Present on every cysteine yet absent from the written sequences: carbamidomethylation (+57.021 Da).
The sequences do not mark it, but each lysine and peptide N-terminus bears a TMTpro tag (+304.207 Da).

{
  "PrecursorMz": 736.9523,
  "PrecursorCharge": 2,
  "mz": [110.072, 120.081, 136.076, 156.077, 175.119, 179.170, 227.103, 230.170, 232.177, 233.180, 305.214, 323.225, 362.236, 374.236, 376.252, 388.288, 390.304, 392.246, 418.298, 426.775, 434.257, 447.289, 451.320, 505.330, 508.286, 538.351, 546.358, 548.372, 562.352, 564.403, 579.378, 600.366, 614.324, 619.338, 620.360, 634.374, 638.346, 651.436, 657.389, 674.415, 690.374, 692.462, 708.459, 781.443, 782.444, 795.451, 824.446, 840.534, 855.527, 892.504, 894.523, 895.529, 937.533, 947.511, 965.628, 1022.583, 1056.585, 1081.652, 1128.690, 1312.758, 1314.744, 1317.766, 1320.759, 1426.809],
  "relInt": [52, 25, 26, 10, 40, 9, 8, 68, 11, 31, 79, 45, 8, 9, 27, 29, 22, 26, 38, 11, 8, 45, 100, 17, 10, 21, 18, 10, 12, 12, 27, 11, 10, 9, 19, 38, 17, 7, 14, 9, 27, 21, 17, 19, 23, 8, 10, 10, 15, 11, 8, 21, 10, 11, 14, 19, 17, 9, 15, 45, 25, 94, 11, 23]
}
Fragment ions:
m/z 451.320: y(1) +K
m/z 579.378: y(2) +Q
m/z 692.462: y(3) +L
m/z 1081.652: y(6) +LEF
m/z 392.246: b(1) +S
m/z 505.330: b(2) +L
m/z 634.374: b(3) +E
m/z 781.443: b(4) +F
m/z 894.523: b(5) +L
m/z 1022.583: b(6) +Q
m/z 562.352: y(2)-17
m/z 120.081: F immonium
m/z 305.214: intact tag
Peptide call: SLEFLQK (0.99)
Modifications: only the fixed ones; Molecular formula: C56[13C]14H115N11[15N]4O18; Calculated monoisotopic mass: 1471.8896 Da; Share of listed intensity explained: 27%; Backbone bonds with an ion: 6 of 6; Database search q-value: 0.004; Protein's organism: Python bivittatus

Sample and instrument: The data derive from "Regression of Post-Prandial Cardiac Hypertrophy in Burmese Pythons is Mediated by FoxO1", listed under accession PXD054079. Sample origin: Python bivittatus. The sample: material: heart ventricle tissue; mixed: pooled feeding timepoints (TMT multiplex). Protease used: trypsin. Note that the instrument was Q Exactive HF-X. Where isotope peaks gave a fragment's charge, it was converted to its singly charged m/z.